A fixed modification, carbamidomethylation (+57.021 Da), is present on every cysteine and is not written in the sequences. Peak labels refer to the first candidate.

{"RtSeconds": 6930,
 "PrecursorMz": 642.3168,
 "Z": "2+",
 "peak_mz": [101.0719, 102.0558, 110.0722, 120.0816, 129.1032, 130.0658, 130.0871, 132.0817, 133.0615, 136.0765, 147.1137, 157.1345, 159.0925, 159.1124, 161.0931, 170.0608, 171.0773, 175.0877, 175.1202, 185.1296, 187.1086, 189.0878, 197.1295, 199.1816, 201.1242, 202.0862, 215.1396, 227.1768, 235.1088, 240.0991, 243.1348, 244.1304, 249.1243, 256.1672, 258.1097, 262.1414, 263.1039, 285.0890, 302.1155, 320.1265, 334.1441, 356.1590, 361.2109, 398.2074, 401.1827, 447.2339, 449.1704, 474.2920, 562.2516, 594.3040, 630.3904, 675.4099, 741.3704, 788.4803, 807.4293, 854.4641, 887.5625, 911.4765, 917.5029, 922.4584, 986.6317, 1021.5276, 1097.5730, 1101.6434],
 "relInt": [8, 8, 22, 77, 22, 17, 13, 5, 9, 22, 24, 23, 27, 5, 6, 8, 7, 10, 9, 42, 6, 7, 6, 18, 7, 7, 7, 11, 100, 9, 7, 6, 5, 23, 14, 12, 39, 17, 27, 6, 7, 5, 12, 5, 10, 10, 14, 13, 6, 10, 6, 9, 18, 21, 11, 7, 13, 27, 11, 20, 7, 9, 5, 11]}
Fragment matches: y1 (147.1137) | y2 (262.1414) | y3 (361.2109) | y4 (474.2920) | y7 (807.4293) | y8 (922.4584) | y9 (1021.5276) | b2 (263.1039) | y1-H2O (129.1032) | y1-NH3 (130.0871) | y2-H2O (244.1304) | a2 (235.1088) | DGF internal (320.1265) | GFE internal (334.1441) | DGFE internal (449.1704) | imm E (102.0558) | imm F (120.0816)
Leading candidate: DFVDGFEIVDK
Posterior probability: 99%
Modified residues: none | Formula: C59H86N12O20 | Error: +8.5 ppm | Matched intensity: 41% | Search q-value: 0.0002 | Source protein: Dao1p (DAO1, A0A1D8PD33) | Organism: Candida albicans | Stretches of unproven order: D1-F2, G5-E7

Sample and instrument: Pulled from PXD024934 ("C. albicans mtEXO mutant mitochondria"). The sample is from Candida albicans. The sample: material: isolated mitochondria; extract: FASP trypsin digest. enzyme=trypsin. Spectra from LTQ Orbitrap Elite, fragmentation method HCD.